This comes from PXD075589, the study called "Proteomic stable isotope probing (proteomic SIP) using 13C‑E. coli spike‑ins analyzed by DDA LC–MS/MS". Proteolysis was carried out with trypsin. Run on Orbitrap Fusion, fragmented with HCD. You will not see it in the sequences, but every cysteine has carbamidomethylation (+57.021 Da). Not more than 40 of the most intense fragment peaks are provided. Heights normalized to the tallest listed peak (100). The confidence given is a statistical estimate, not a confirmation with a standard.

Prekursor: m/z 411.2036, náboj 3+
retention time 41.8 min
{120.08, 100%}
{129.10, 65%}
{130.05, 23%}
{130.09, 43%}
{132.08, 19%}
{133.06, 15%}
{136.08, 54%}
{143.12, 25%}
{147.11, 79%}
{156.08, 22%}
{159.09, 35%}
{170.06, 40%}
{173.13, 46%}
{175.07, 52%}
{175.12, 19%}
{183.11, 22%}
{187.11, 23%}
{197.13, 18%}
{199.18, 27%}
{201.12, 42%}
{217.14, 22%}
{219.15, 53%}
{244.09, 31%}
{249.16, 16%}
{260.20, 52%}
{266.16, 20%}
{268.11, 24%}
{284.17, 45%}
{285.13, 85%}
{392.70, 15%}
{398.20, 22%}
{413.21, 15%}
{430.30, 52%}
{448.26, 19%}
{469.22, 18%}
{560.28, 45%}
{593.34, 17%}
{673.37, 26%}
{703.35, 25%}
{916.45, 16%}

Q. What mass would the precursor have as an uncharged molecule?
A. Applying (m/z − 1.00728) × 3 yields 1230.589 Da.

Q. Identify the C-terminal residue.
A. It is lysine (K).

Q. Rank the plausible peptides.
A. DSLDQIFEHK (prob. 0.99)

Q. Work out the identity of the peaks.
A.
  120.08 F immonium
  129.10 y(1)-H2O+
  130.09 y(1)-NH3+
  147.11 y(1)+
  175.07 a(2)+
  266.16 y(2)-H2O+
  284.17 y(2)+
  392.70 y(6)-NH3++
  413.21 y(3)+
  560.28 y(4)+
  673.37 y(5)+
  916.45 y(7)+

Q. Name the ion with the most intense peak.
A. The ion at m/z 120.08 is F immonium, corresponding to the immonium ion of phenylalanine.

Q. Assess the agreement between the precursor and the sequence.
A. m/z calculated: 411.2033. Resulting error: +0.7 ppm.